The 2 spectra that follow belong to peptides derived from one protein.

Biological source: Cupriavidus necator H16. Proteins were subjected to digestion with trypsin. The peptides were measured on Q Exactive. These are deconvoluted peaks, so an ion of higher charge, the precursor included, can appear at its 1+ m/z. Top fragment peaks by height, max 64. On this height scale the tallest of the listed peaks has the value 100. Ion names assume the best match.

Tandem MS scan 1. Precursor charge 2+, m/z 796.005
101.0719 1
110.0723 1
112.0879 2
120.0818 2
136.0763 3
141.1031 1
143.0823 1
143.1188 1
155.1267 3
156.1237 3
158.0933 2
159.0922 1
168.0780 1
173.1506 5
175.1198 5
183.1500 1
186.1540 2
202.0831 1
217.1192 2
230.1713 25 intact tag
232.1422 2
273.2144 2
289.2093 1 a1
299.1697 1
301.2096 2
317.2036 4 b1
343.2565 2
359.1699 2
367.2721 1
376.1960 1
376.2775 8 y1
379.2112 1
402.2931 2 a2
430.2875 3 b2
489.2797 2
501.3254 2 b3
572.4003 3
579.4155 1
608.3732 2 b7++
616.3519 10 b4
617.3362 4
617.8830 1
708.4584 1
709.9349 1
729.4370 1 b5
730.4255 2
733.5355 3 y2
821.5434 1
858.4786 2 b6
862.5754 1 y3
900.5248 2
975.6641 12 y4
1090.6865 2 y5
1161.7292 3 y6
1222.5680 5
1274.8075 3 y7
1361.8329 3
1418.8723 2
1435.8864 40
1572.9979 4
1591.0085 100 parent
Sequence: (tmt)-SLADIEK(tmt)K(tmt), probability 99%

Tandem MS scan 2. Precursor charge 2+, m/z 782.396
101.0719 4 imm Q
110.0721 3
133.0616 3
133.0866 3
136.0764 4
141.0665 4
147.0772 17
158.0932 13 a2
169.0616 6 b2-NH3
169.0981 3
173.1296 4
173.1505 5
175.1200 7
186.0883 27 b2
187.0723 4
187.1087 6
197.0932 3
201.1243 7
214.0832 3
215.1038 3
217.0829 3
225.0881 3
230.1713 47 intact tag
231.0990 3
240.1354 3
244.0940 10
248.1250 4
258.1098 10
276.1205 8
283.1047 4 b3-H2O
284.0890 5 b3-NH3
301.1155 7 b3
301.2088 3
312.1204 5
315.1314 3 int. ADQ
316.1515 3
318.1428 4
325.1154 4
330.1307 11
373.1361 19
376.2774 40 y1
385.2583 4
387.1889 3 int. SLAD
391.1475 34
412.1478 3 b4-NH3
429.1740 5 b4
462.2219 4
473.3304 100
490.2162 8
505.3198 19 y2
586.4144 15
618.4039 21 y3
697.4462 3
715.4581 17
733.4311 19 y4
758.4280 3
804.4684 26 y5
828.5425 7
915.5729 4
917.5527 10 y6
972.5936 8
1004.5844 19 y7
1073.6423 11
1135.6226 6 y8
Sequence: NADQMSLADIEK(tmt), probability 99%

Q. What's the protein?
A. Dihydrolipoyllysine-residue succinyltransferase component of 2-oxoglutarate dehydrogenase complex (sucB, P52993).

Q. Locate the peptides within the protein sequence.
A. NADQMSLADIEK (297-308), SLADIEKK (302-309).

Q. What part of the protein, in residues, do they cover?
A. 3% coverage, from 13 of 416 residues.